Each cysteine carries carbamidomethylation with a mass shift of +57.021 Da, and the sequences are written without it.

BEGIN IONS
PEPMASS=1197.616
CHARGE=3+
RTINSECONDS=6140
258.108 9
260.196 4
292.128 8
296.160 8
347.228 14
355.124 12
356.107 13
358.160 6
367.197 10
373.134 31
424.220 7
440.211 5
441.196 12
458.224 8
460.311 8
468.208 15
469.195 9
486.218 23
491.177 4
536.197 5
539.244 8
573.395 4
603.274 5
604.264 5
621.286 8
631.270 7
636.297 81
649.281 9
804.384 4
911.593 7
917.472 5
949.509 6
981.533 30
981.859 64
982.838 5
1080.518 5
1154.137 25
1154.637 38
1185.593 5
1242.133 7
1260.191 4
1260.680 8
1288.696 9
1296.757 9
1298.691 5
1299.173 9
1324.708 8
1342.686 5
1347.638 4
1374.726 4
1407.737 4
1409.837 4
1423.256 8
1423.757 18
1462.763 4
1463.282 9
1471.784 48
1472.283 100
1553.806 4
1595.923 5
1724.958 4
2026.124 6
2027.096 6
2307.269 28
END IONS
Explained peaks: 260.196 = y2 +LK; 347.228 = y3 +S; 460.311 = y4 +I; 573.395 = y5 +L; 911.593 = y9; 1296.757 = y13; 1409.837 = y14 +L; 1595.923 = y15 +W; 1724.958 = y16 +E; 2307.269 = y22; 1154.137 = y22++; 1288.696 = y25++ +GPD; 1374.726 = y27++ +TA; 1423.256 = y28++ +P; 1471.784 = y29++ +P; 258.108 = b2 +QE; 373.134 = b3 +D; 486.218 = b4 +L; 649.281 = b5 +Y; 355.124 = b3-H2O; 356.107 = b3-NH3; 468.208 = b4-H2O; 469.195 = b4-NH3; 631.270 = b5-H2O; 458.224 = a4; 621.286 = a5; 296.160 = internal PPT; 358.160 = internal EDL; 367.197 = internal PPTA; 424.220 = internal PPTAG; 539.244 = internal PTAGPD; 1154.637 = y22++ isotope; 1423.757 = y28++ isotope; 1472.283 = y29++ isotope
Proposed peptide: QEDLYPPTAGPDPALTAEEWLGGRDAGPLLISLK [0.99]
Modifications: none
Calculated monoisotopic mass: 3589.8304 Da
Explained intensity: 61%
Cleavages seen: 17 of 33
Source protein: Coronin-1A (CORO1A, P31146)
Position in protein: 360-393
Species: Homo sapiens
Measured neutral mass: 3589.826 Da

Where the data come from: The analysed material came from Homo sapiens. Sample conditions: clinical group: rheumatoid arthritis; material: CD4+ T cells; method: LC-MS/MS Q Exactive. MS2 fragmentation method: HCD.